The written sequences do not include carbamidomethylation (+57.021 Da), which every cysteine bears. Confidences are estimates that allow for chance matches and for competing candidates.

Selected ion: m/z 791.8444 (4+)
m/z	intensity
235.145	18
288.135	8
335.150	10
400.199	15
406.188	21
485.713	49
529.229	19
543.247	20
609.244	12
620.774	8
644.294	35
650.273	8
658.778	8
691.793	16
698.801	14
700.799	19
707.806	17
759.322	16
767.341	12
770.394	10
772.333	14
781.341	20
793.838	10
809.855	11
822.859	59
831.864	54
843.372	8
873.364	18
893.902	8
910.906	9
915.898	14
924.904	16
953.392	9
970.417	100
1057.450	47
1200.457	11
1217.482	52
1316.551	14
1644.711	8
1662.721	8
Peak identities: 335.150 is y2+ +CR, 406.188 is y3+ +A, 543.247 is y4+ +H, 644.294 is y5+ +T, 759.322 is y6+ +D, 873.364 is y7+ +N, 970.417 is y8+ +P, 485.713 is y8++, 1057.450 is y9+ +S, 529.229 is y9++, 1217.482 is y10+ +C, 609.244 is y10++, 1316.551 is y11+ +V, 658.778 is y11++, 400.199 is b3+ +VYH, 620.774 is b9++, 707.806 is b11++ +SS, 781.341 is b12++ +F, 1662.721 is b13+ +T, 831.864 is b13++, 924.904 is b14++ +W, 953.392 is y8-NH3+, 1200.457 is y10-NH3+, 698.801 is b11-H2O++, 772.333 is b12-H2O++, 1644.711 is b13-H2O+, 822.859 is b13-H2O++, 915.898 is b14-H2O++, 235.145 is a2+, 288.135 is internal TW
Hits: {"VYHDQYRYDSSFTWVCSPNDTHACR": "99%"}
Error: +5.8 ppm; Share of listed intensity explained: 87%; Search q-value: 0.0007; Protein: Nitrite oxidoreductase, alpha subunit (nxrA, A0A0S4KRS1); Neutral mass: 3163.348 Da

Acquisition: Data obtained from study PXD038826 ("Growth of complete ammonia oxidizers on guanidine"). The sample originates from Candidatus Nitrospira inopinata. The peptides result from digestion with trypsin. Which instrument and fragmentation? Q Exactive HF and HCD.